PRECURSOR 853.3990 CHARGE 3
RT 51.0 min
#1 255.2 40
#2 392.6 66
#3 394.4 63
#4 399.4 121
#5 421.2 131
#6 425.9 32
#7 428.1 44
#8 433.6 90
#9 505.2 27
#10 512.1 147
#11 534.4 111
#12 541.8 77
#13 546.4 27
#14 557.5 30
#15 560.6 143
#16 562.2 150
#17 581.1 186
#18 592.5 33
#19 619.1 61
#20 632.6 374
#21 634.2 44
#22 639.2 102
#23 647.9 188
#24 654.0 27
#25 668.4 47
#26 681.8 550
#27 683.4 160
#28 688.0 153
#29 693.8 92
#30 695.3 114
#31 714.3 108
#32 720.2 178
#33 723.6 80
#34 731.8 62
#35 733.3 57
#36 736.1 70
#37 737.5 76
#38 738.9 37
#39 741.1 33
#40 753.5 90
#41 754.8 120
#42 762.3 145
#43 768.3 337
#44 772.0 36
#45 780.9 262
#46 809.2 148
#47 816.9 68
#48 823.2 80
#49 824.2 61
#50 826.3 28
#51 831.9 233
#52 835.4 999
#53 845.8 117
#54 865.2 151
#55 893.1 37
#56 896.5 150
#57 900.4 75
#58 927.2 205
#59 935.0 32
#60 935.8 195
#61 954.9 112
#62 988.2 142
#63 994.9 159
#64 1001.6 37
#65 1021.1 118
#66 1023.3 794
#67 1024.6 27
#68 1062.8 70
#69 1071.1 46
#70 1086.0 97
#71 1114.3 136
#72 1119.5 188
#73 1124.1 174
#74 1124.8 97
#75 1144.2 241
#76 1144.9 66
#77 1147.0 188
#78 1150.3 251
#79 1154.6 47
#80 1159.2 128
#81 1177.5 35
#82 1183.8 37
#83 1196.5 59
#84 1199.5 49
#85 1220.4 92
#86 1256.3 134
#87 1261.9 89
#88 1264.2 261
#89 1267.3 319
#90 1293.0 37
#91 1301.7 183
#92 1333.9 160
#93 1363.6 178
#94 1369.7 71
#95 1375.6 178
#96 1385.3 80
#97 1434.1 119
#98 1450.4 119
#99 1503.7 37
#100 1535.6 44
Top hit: IQGGWFDFDVVVATPDM(+15.99)M(+15.99)GEVGR - probable, 90%
Modified residues: oxidation on M17 and oxidation on M18 | Theoretical neutral mass: 2557.1617 Da | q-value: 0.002 | From protein: Large ribosomal subunit protein uL1 (rplA, A0A2T5IJB3) | Position in protein: 104-126 | Protein's organism: Trichococcus patagoniensis | Order not shown by the fragments: I1-Q2, G3-F6, D7-V11, D16-M18, G19-E20, V21-R23
Explained peaks: 512.1: y9 2+; 632.6: b11 2+; 647.9: y12 2+; 768.3: b14 2+; 816.9: b15 2+; 865.2: b16-H2O 2+; 935.8: y17 2+; 1021.1: b18 2+; 1023.3: y9; 1114.3: b20 2+; 1124.1: y10; 1159.2: y21 2+; 1264.2: b11; 1363.6: b12; 1535.6: b14

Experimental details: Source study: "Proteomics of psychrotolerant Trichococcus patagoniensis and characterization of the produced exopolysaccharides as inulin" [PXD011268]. Sample origin: Trichococcus patagoniensis. The sample: strain: DSM 18806T; material: cells; treatment: growth at 30 °C; extract: French press lysate, in-gel tryptic digest; fraction: gel slice c. The peptides result from digestion with trypsin. Fragmentation by CID; spectra measured on LTQ Orbitrap. Fragment masses are of low resolution, good to about 0.5 m/z.